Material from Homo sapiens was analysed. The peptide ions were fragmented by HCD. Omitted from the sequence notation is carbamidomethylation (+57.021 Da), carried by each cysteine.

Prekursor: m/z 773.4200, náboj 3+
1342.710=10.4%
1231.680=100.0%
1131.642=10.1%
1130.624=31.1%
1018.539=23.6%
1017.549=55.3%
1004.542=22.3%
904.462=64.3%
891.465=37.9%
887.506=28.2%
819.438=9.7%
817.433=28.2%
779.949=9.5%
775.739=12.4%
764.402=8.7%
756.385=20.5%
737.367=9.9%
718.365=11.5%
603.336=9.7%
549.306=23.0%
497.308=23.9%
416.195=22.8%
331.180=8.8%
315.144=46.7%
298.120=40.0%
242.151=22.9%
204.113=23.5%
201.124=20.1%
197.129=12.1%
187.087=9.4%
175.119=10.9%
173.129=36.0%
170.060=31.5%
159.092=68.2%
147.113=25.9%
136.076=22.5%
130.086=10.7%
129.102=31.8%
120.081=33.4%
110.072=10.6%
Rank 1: NAFRKRWQTLLSVDDLVEK
Chance of being right: 0.90
Not ruled out: none in contention
PTMs: none; Precursor error: -6.9 ppm; Protein match: N-acetylglucosamine-6-sulfatase (GNS, P15586); Protein positions: 287-305; Measured neutral mass: 2317.238 Da
Fragment ions: y11 = 1231.680, immonium W = 159.092, y8 = 904.462, y9 = 1017.549, b3-H2O = 315.144, int(LS-CO) = 173.129, immonium F = 120.081, y1-H2O = 129.102, y10 = 1130.624, y7 = 817.433, y1 = 147.113, int(WQT) = 416.195, int(LS) = 201.124, y6 = 718.365, y1-NH3 = 130.086, y12-NH3 = 1342.710, y5 = 603.336, y13-H2O 2+ = 764.402